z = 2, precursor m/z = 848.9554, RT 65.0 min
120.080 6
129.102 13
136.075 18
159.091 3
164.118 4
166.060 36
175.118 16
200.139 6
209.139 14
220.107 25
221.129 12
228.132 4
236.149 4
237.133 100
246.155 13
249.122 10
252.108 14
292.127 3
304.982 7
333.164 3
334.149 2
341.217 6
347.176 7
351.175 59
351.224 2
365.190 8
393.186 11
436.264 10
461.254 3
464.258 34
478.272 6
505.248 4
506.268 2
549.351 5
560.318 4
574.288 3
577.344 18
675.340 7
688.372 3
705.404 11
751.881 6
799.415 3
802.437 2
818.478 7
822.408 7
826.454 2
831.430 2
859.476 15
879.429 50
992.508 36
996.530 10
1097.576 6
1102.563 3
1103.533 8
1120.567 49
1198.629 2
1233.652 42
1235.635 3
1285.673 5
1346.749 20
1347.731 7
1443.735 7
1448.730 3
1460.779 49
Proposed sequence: VHNLLQLGFTAQEAR
Match confidence: 99%
Other candidates: none in contention
Molecular formula: C75H121N23O22
Error: -5.5 ppm
Cleavages seen: 12 of 14
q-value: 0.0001
From protein: NEDD8 ultimate buster 1 (Nub1, P54729)
Residues: 379-393
Taxon: Mus musculus
Order not shown by the fragments: A11-E13
Peak annotations: immonium F 120.080, y1+ 175.118, NL-CO internal 200.139, a2+ 209.139, NL internal 228.132, b2+ 237.133, y2+ 246.155, HN internal 252.108, b3-H2O+ 333.164, b3-NH3+ 334.149, NLL internal 341.217, b3+ 351.175, HNL internal 365.190, a4+ 436.264, b4+ 464.258, HNLL internal 478.272, a5+ 549.351, b5-NH3+ 560.318, y5+ 574.288, b5+ 577.344, y6+ 675.340, b6-NH3+ 688.372, b6+ 705.404, y14++ 799.415, b7+ 818.478, y7+ 822.408, y8+ 879.429, y9+ 992.508, y10-H2O+ 1102.563, y10-NH3+ 1103.533, y10+ 1120.567, y11+ 1233.652, y12+ 1346.749, y13-NH3+ 1443.735, y13+ 1460.779
Likely interfering peptide: TFYSTTHGALLSGWR, charge 2, m/z 848.92; its peaks: b2+ 249.122, y4+ 505.248, y8+ 859.476, y9+ 996.530, y10+ 1097.576, y11+ 1198.629, y13+ 1448.730

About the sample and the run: Species: Mus musculus. Sample details: material: male germ cells; fraction: fraction 5. The digest was prepared with trypsin. Spectra were recorded on Q Exactive HF using HCD fragmentation.